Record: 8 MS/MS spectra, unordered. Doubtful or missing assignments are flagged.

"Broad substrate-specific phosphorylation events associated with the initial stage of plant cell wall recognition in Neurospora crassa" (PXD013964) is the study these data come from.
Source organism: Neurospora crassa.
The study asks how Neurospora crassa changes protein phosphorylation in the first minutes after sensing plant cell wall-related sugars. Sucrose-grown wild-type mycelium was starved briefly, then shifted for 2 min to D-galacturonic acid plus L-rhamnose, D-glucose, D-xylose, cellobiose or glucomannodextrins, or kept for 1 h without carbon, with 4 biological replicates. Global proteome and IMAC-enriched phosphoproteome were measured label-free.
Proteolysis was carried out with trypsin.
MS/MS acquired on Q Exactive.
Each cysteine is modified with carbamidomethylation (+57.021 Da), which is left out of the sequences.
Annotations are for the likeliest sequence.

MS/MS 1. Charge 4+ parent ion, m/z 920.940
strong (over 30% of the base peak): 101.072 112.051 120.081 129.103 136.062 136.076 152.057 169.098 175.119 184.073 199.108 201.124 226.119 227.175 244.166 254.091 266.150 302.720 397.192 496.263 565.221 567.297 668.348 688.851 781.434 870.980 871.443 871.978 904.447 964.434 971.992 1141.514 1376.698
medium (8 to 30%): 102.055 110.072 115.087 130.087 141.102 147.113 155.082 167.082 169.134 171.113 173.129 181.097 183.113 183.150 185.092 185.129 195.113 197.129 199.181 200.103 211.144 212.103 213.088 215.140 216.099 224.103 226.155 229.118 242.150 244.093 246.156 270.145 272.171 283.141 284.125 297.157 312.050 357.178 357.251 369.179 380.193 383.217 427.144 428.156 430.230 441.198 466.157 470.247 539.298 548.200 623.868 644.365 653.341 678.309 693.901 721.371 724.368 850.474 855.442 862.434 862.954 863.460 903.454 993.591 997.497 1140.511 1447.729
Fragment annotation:
| m/z | ion |
|---|---|
| 101.072 | Q immonium |
| 102.055 | E immonium |
| 110.072 | H immonium |
| 120.081 | F immonium |
| 175.119 | y1 |
| 226.119 | int(APG) |
| 246.156 | y2 |
| 266.150 | int(APP) |
| 283.141 | int(GPQ) |
| 297.157 | y5-H2O++ |
| 369.179 | b4-H3PO4 |
| 380.193 | int(PGPQ) |
| 383.217 | y3 |
| 397.192 | int(PPAM) |
| 470.247 | int(PAMVA) |
| 567.297 | int(PPAMVA) |
| 668.348 | y6 |
| 688.851 | y13++ |
| 724.368 | y14++ |
| 781.434 | y7 |
| 971.992 | y19++ |
| 997.497 | y9 |
| 1376.698 | y13 |
| 1447.729 | y14 |
Match: S(+79.97)TPTPVN(+0.98)GFGPSTTQLAPPAMVAPGPQSELGEVHAR as its M+1 isotope, 70%

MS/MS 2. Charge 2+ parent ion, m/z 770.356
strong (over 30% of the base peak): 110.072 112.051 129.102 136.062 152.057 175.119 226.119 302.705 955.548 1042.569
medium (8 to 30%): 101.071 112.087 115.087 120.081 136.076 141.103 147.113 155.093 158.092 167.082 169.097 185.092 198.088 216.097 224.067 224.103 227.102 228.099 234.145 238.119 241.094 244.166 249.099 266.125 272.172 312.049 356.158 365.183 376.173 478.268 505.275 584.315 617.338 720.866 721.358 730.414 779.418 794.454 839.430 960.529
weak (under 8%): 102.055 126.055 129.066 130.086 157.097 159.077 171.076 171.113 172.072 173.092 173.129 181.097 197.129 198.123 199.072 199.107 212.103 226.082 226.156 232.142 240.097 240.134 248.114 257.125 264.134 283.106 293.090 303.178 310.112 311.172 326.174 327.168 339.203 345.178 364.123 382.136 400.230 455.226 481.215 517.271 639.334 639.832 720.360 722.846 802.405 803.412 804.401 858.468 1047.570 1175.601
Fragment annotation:
| m/z | ion |
|---|---|
| 101.071 | Q immonium |
| 112.087 | R-NH3 immonium |
| 158.092 | y1-NH3 |
| 172.072 | b2 |
| 175.119 | y1 |
| 241.094 | b3-H2O |
| 303.178 | y2 |
| 478.268 | y8++ |
| 617.338 | y5 |
| 720.866 | prec-H3PO4++ |
| 730.414 | y6 |
| 858.468 | y7 |
| 955.548 | y8 |
| 1042.569 | y9 |
Match: NGSS(+79.97)ASPQLSNLQR as its M+1 isotope, 50%; NGS(+79.97)SASPQLSNLQR as its M+1 isotope, 40%
Too few site-determining ions to place the modification firmly.

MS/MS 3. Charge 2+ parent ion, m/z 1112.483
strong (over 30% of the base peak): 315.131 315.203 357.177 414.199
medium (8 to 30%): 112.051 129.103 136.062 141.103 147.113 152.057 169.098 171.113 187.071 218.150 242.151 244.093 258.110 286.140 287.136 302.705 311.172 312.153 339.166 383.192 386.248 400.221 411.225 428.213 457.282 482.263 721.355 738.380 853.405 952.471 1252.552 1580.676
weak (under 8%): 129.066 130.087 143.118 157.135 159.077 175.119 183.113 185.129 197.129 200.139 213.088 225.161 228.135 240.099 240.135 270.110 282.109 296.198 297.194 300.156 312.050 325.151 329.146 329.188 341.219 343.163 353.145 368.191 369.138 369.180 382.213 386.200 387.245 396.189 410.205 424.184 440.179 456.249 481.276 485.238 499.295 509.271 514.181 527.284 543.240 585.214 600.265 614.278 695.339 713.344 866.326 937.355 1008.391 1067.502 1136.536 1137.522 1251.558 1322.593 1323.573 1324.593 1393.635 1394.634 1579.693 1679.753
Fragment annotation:
| m/z | ion |
|---|---|
| 157.135 | a2 |
| 175.119 | y1 |
| 185.129 | b2 |
| 242.151 | b3 |
| 400.221 | a5 |
| 410.205 | b5-H2O |
| 428.213 | b5 |
| 485.238 | b6 |
| 614.278 | b7 |
Match: ALGGEGEGEGNS(+79.97)VGNN(+0.98)GVELQR, 15%; ALGGEGEGEGNS(+79.97)VGNNGVELQR as its M+1 isotope, 15%; ALGGEGEGEGN(+0.98)S(+79.97)VGNNGVELQR, 10%
Deamidation and a 13C precursor both add about 1 Da.

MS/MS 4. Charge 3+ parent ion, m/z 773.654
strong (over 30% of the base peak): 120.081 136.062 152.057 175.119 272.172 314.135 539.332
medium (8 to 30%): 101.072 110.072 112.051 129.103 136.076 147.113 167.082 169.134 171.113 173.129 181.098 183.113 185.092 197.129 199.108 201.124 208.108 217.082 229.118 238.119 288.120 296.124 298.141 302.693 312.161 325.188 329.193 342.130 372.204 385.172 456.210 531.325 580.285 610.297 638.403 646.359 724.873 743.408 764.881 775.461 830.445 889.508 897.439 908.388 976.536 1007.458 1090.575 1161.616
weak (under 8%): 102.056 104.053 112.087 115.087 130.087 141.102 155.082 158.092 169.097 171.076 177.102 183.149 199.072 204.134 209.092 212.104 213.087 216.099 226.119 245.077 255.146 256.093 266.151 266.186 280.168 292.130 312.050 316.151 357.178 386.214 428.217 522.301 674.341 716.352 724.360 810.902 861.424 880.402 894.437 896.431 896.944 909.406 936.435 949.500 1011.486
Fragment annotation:
| m/z | ion |
|---|---|
| 102.056 | a1 |
| 112.087 | R-NH3 immonium |
| 120.081 | F immonium |
| 158.092 | y1-NH3 |
| 175.119 | y1 |
| 201.124 | a2 |
| 229.118 | b2 |
| 372.204 | y7++ |
| 531.325 | y5 |
| 646.359 | y6 |
| 743.408 | y7 |
Match: EVIADSEDDGFDDS(+79.97)PDATLAR as its M+1 isotope, 45%; EVIADS(+79.97)EDDGFDDSPDATLAR as its M+1 isotope, 30%
Too few site-determining ions to place the modification firmly.

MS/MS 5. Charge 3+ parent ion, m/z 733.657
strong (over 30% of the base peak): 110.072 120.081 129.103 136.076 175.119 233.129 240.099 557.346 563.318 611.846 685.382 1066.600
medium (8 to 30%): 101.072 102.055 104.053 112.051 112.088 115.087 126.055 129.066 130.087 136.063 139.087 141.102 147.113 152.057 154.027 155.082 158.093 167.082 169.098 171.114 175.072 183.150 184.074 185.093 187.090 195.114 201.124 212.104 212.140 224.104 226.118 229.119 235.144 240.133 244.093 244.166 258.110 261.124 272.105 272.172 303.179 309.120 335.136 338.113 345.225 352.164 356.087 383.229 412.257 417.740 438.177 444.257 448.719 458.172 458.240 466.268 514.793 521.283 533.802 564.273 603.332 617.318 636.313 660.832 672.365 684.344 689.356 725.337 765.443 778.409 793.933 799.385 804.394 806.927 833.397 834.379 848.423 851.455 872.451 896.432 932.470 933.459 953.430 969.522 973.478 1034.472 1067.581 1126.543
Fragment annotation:
| m/z | ion |
|---|---|
| 101.072 | a1 |
| 102.055 | E immonium |
| 110.072 | H immonium |
| 112.088 | R-NH3 immonium |
| 136.076 | Y immonium |
| 158.093 | y1-NH3 |
| 175.119 | y1 |
| 240.099 | b2-NH3 |
| 303.179 | y2 |
| 617.318 | y4 |
| 684.344 | y11++ |
| 833.397 | y6 |
| 834.379 | y13++ |
| 932.470 | y7 |
| 1126.543 | y9 |
Match: QQSADGY(+79.97)LQGHVSEQWQR as its M+2 isotope, 70%

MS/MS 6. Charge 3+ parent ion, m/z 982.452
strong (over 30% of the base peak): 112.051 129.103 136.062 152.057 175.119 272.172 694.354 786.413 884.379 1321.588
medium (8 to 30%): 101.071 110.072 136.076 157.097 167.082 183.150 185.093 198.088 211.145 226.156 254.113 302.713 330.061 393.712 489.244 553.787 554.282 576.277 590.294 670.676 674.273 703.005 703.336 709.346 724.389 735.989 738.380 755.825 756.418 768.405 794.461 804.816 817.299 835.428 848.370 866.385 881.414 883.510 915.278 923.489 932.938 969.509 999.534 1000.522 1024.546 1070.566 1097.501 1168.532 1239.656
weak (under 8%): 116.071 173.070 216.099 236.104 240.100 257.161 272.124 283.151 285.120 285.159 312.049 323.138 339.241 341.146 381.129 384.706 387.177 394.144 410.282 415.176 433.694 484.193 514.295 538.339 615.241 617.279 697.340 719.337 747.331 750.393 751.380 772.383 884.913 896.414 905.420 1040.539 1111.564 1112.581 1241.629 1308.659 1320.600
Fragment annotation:
| m/z | ion |
|---|---|
| 101.071 | Q immonium |
| 175.119 | y1 |
| 226.156 | b2 |
| 254.113 | int(PSS-H2O) |
| 272.124 | int(PSS) |
| 285.159 | int(VAGG) |
| 339.241 | b3 |
| 393.712 | y8-H3PO4++ |
| 410.282 | b4 |
| 433.694 | y8-H2O++ |
| 489.244 | y5-H3PO4 |
| 538.339 | b5 |
| 576.277 | y6-H3PO4 |
| 786.413 | y8-H3PO4 |
| 794.461 | b7 |
| 866.385 | y8-H2O |
| 884.379 | y8 |
| 923.489 | b8 |
| 999.534 | y11-H3PO4 |
| 1024.546 | b9 |
| 1070.566 | y12-H3PO4 |
| 1097.501 | y11 |
| 1111.564 | b10 |
| 1168.532 | y12 |
| 1239.656 | b11 |
| 1308.659 | b12-H3PO4 |
Match: KPLAQQQETSQS(+79.97)PSSVAGGVPLSGT(+79.97)SSR as its M+1 isotope, 30%; KPLAQQQETSQS(+79.97)PSSVAGGVPLSGTSS(+79.97)R as its M+1 isotope, 20%; KPLAQQQETSQS(+79.97)PSSVAGGVPLSGTS(+79.97)SR as its M+1 isotope, 20%; KPLAQQQETSQSPSS(+79.97)VAGGVPLSGT(+79.97)SSR as its M+1 isotope, 5%
Too few site-determining ions to place the modification firmly.

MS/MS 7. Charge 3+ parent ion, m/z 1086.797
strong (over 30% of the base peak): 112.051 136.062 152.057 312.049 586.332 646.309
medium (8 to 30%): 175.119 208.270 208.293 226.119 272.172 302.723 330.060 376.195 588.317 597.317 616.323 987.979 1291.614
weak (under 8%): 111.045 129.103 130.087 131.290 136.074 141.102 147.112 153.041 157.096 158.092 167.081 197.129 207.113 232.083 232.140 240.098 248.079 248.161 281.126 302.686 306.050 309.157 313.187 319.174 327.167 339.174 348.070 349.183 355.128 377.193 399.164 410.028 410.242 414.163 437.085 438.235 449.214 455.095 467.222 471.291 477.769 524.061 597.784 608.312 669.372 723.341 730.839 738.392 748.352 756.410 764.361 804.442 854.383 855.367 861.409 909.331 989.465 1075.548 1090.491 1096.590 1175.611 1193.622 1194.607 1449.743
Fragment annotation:
| m/z | ion |
|---|---|
| 158.092 | y1-NH3 |
| 175.119 | y1 |
| 232.140 | y2 |
| 309.157 | int(TPQ-H2O) |
| 319.174 | y3 |
| 327.167 | int(TPQ) |
| 376.195 | y4 |
| 399.164 | b4-H3PO4 |
| 438.235 | int(PPSGV) |
| 586.332 | y6 |
| 597.317 | y13-H3PO4++ |
| 597.784 | y12++ |
| 646.309 | y13++ |
| 669.372 | y7-H2O |
| 756.410 | y8-H3PO4 |
| 854.383 | y8 |
| 1096.590 | y12-H3PO4 |
| 1193.622 | y13-H3PO4 |
| 1291.614 | y13 |
Match: S(+79.97)NTNGSSNGAAPAN(+0.98)GTPQTSAPPSGVS(+79.97)TPIGSGR as its M+1 isotope, 30%; S(+79.97)NTNGSSN(+0.98)GAAPANGTPQTSAPPSGVS(+79.97)TPIGSGR as its M+1 isotope, 25%; S(+79.97)NTNGSSNGAAPANGTPQTSAPPSGVST(+79.97)PIGSGR as its M+2 isotope, 15%; S(+79.97)NTN(+0.98)GSSNGAAPANGTPQTSAPPSGVS(+79.97)TPIGSGR as its M+1 isotope, 5%

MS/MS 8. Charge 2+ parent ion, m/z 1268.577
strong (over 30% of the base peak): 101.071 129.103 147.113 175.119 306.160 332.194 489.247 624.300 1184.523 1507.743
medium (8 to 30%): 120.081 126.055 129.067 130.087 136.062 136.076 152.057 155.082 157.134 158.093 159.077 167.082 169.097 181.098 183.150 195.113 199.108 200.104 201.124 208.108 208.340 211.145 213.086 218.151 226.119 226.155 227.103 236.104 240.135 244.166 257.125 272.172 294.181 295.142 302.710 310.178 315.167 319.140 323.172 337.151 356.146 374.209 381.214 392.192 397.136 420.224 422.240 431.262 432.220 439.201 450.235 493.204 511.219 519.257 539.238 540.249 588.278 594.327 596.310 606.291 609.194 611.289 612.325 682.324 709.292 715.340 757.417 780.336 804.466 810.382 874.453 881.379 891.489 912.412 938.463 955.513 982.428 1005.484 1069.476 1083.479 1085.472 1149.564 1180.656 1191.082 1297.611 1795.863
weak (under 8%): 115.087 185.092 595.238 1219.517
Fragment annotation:
| m/z | ion |
|---|---|
| 158.093 | y1-NH3 |
| 175.119 | y1 |
| 306.160 | y2 |
| 609.194 | b6-H2O |
| 709.292 | y6 |
| 780.336 | y7 |
| 881.379 | y8 |
| 982.428 | y9 |
| 1005.484 | y19++ |
| 1083.479 | y10 |
| 1184.523 | y11 |
| 1297.611 | y12 |
| 1507.743 | y14 |
| 1795.863 | y17 |
Match: SSSS(+79.97)PTISSNPLLTTTTANSSDMR as its M+1 isotope, 50%; S(+79.97)SSSPTISSNPLLTTTTANSSDMR as its M+1 isotope, 20%; SSS(+79.97)SPTISSNPLLTTTTANSSDMR as its M+1 isotope, 15%; SS(+79.97)SSPTISSNPLLTTTTANSSDMR as its M+1 isotope, 10%
Too few site-determining ions to place the modification firmly.